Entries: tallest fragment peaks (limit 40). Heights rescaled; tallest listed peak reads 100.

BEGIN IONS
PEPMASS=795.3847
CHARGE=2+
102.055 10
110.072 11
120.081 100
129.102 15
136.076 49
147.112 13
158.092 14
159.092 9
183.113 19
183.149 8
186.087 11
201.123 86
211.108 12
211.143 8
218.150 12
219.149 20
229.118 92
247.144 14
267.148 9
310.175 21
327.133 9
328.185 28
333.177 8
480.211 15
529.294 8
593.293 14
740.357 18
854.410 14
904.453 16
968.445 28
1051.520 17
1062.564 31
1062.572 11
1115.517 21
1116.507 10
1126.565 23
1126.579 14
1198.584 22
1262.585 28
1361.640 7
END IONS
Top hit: EVVFFNNFLM[Oxidation]DAK (99%)
Calculated mass: 1588.7596 Da | Error: -3.0 ppm | Cleavages seen: 11 of 12 | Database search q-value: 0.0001 | From protein: Serrate RNA effector molecule homolog (srrt, Q66I22) | Protein's organism: Danio rerio | Residues the ladder does not order: E1-V2
Assigned peaks:
102.055: a1
120.081: Imm-F
129.102: y1-H2O
147.112: y1
201.123: a2
211.108: b2-H2O
218.150: y2
219.149: internal VF-CO
229.118: b2
247.144: internal VF
310.175: b3-H2O
328.185: b3
333.177: y3
480.211: y4
529.294: y5-CH4SO
593.293: y5
740.357: y6
854.410: y7
904.453: y8-CH4SO
968.445: y8
1051.520: y9-CH4SO
1115.517: y9
1198.584: y10-CH4SO
1262.585: y10
1361.640: y11

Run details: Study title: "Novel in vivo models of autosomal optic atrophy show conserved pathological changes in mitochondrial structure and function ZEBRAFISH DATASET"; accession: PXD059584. Organism(s): Danio rerio. 25 larval heads lysed in LYSE buffer with beads and sonication; iST kit (PreOmics) digestion; C18 nano-LC (Ultimate 3000 RSLCnano) on Q Exactive, HCD; MaxQuant label-free quantification. Conditions of this sample: material: larval heads. Protein cleavage by trypsin. Spectra from Q Exactive. The peak lists were processed by MaxQuant, which moves fragments of known charge to their 1+ m/z.